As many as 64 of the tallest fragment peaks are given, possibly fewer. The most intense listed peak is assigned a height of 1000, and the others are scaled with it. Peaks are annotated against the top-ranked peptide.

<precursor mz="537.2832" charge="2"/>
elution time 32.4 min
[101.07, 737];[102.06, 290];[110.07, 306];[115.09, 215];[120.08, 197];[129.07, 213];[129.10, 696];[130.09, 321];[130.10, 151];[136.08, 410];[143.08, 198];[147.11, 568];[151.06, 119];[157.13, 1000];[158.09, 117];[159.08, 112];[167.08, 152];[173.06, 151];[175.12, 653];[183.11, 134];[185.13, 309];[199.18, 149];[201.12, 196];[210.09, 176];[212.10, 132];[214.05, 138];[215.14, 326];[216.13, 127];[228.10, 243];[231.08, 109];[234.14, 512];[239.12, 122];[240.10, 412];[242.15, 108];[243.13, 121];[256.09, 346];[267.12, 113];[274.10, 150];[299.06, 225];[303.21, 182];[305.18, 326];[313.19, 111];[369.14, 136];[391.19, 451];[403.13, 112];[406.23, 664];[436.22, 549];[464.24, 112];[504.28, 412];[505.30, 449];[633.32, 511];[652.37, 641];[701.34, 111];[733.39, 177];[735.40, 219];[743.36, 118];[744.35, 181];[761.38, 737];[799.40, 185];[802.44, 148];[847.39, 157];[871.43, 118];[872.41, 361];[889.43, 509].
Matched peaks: 175.12 is y1, 391.19 is y3, 504.28 is y4, 633.32 is y5, 761.38 is y6, 889.43 is y7, 185.13 is b2, 313.19 is b3, 158.09 is y1-NH3, 743.36 is y6-H2O, 744.35 is y6-NH3, 872.41 is y7-NH3, 436.22 is y7-H2O 2+, 157.13 is a2, 101.07 is immonium Q, 102.06 is immonium E
Shortlist:
1. ALQQELSER (0.99)
Mods: none
Elemental formula: C44H76N14O17
Precursor error: +0.5 ppm

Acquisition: Sample source (organism): Drosophila melanogaster. Digested with trypsin. Acquired on Q Exactive with HCD.